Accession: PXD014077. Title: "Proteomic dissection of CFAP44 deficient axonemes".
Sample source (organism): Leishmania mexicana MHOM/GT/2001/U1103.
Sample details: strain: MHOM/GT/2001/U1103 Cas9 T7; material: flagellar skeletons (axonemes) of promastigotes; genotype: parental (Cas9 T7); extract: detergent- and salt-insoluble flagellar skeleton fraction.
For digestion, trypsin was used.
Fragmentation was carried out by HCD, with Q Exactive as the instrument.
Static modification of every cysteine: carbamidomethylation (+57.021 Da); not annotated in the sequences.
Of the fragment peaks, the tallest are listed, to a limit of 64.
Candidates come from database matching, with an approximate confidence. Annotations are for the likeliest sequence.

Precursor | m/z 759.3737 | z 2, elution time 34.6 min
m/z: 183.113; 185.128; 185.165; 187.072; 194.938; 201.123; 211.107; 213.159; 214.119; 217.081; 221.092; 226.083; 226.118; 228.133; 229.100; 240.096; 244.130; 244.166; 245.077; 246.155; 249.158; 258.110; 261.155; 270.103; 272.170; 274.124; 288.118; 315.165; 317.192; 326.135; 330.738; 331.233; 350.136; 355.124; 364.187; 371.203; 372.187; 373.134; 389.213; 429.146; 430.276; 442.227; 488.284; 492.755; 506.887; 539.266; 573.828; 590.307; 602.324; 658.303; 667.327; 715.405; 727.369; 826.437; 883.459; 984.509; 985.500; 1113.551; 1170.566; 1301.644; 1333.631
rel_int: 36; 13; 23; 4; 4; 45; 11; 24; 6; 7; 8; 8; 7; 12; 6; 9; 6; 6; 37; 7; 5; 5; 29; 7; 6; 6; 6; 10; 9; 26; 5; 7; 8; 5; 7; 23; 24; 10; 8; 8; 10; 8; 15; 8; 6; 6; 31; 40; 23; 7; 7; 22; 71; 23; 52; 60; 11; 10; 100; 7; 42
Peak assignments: b2 at 185.128, internal GE at 187.072, internal YG at 221.092, y2 at 246.155, internal CL at 274.124, internal GET at 288.118, y3 at 317.192, internal YGE at 350.136, y4 at 430.276, y8^2+ at 442.227, y9^2+ at 492.755, y5 at 590.307, y12-H2O^2+ at 658.303, y12^2+ at 667.327, y6 at 727.369, y7 at 826.437, y8 at 883.459, y9 at 984.509, y10 at 1113.551, y11 at 1170.566, y12 at 1333.631
Call: ALYGETGVHCLAAR, probable
PTMs: only the fixed ones
Calculated monoisotopic mass: 1516.7456 Da
Precursor error: -8.4 ppm
Matched intensity: 47%
Bond coverage: 11 of 13
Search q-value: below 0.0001
Protein match: I/6 autoantigen-like protein (LMXM_22_1460, E9AVX8)